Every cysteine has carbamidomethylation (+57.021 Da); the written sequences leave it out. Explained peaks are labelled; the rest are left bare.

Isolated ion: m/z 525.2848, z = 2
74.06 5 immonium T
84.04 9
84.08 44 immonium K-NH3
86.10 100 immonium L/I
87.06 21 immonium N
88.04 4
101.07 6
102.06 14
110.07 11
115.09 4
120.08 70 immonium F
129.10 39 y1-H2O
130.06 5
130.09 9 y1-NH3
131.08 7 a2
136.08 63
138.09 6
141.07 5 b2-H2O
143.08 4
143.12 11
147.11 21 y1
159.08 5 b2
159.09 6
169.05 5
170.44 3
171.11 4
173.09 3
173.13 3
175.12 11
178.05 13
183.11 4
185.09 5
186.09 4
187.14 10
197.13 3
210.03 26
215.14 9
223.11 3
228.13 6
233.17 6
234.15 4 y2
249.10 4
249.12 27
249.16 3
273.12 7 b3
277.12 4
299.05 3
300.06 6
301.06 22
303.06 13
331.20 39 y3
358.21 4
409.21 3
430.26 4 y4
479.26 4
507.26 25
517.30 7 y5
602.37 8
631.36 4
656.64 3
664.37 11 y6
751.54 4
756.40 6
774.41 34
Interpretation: GTNLFSVPSK
Chance of being right: 0.99
Also possible: none
Mods: none; Calculated mass: 1048.5553 Da; Intensity explained: 48%; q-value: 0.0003; Protein match: Alpha-glucosidase (SAMN05444388_1324, A0A1M5WDD0); Residues: 205-214; Stretches of unproven order: G1-T2

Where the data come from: The material is from Flavobacterium johnsoniae. Experimental condition: strain: CJ1827 (streptomycin-resistant derivative of ATCC 17061); material: cell lysate; medium: Casitone Yeast Extract (CYE); extract: anti-GFP co-immunoprecipitation after DSSO cross-linking. Proteins were digested with trypsin. The instrument was Q Exactive Plus. Note that fragments of known charge are reported as if singly charged.